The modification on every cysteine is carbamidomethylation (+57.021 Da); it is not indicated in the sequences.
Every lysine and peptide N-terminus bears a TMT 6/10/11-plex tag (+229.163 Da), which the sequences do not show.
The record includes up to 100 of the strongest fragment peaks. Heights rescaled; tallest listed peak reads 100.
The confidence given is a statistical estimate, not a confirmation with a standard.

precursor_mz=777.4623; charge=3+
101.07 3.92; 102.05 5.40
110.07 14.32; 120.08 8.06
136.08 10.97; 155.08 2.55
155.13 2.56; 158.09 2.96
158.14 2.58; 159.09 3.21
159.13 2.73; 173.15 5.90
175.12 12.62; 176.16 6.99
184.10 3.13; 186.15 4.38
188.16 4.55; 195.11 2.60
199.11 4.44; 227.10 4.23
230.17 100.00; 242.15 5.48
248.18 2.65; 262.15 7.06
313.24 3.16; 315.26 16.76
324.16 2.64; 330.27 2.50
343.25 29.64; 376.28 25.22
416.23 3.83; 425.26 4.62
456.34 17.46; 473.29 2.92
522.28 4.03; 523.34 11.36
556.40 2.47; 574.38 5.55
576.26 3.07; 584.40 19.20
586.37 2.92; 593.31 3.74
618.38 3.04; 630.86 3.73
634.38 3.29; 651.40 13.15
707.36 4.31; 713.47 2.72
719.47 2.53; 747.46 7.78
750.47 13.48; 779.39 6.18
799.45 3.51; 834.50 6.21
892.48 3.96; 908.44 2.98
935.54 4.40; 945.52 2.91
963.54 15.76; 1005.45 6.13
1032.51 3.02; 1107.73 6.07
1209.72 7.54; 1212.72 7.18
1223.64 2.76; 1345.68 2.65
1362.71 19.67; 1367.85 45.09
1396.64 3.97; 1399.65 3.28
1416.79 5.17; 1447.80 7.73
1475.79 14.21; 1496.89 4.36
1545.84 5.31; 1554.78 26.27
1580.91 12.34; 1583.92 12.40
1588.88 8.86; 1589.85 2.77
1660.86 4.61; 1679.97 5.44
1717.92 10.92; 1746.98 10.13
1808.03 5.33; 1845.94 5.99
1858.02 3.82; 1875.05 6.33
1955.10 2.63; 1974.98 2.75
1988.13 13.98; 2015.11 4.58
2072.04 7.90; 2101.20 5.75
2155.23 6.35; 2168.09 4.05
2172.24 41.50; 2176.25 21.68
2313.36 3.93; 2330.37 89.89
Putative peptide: ILQYSEPYKVQFK [very strong]
Modifications: only the fixed ones | Formula: C103[13C]12H179N20[15N]3O27 | Monoisotopic mass: 2329.3654 Da | Precursor error: -0.2 ppm | Backbone bonds with an ion: 11 of 12 | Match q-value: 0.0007 | Observed mass: 2329.365 Da | Residues whose order the peaks leave open: P7-Y8
Assignments: 101.07 (immonium Q), 102.05 (immonium E), 120.08 (immonium F), 136.08 (immonium Y), 230.17 (intact tag), 315.26 (a1), 343.25 (b1), 376.28 (y1), 456.34 (b2), 523.34 (y2), 556.40 (a3), 584.40 (b3), 618.38 (internal-PYK), 634.38 (y3-NH3), 651.40 (y3), 719.47 (a4), 747.46 (b4), 750.47 (y4), 834.50 (b5), 935.54 (a6), 945.52 (b6-H2O), 963.54 (b6), 1107.73 (y5), 1223.64 (b8), 1367.85 (y7), 1496.89 (y8), 1580.91 (b9), 1583.92 (y9), 1679.97 (b10), 1746.98 (y10), 1808.03 (b11), 1858.02 (y11-NH3), 1875.05 (y11), 1955.10 (b12), 1988.13 (y12), 2330.37 (parent)

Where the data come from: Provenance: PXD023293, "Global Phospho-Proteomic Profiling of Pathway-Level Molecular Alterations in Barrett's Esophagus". The sample analysed here came from Homo sapiens. Sample conditions: material: esophageal biopsy; multiplexed: Barrett's esophagus, paired adjacent normal and non-Barrett's control biopsies. The digest was prepared with trypsin. Measurements were performed with Q Exactive HF-X as the instrument. Fragment peaks have been charge-reduced to 1+ wherever their charge could be determined.